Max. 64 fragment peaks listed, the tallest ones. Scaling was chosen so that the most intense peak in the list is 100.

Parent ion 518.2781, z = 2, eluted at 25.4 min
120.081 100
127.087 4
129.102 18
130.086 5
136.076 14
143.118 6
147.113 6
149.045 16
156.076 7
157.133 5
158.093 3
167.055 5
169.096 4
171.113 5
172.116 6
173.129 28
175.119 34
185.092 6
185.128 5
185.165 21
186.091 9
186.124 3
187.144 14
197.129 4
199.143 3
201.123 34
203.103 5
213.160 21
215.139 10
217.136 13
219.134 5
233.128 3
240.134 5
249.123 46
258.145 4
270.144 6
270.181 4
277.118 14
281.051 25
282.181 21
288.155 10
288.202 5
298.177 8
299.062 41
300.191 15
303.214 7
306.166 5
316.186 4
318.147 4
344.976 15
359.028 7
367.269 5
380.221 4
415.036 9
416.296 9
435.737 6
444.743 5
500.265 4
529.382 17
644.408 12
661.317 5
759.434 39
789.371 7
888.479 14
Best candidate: FEDDLIKR (confidence 0.99)
PTMs: none
Error: +1.9 ppm
Explained intensity: 39%
Species: Mus musculus
Neutral mass: 1034.542 Da
Peaks accounted for: 120.081 [imm(F)], 158.093 [y1-NH3], 175.119 [y1], 249.123 [a2], 277.118 [b2], 303.214 [y2], 380.221 [y6 2+], 416.296 [y3], 435.737 [y7-H2O 2+], 444.743 [y7 2+], 529.382 [y4], 644.408 [y5], 759.434 [y6], 888.479 [y7]

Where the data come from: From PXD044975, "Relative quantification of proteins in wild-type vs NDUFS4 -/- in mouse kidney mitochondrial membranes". The sample analysed here came from Mus musculus. Sample details: material: kidney mitochondrial membranes; genotype: Ndufs4 knockout (-/-); health: Leigh syndrome model; time: age 4-5 weeks. Peptides were generated by digestion with trypsin. The mass spectrometer used was Q Exactive HF, with HCD as the fragmentation method.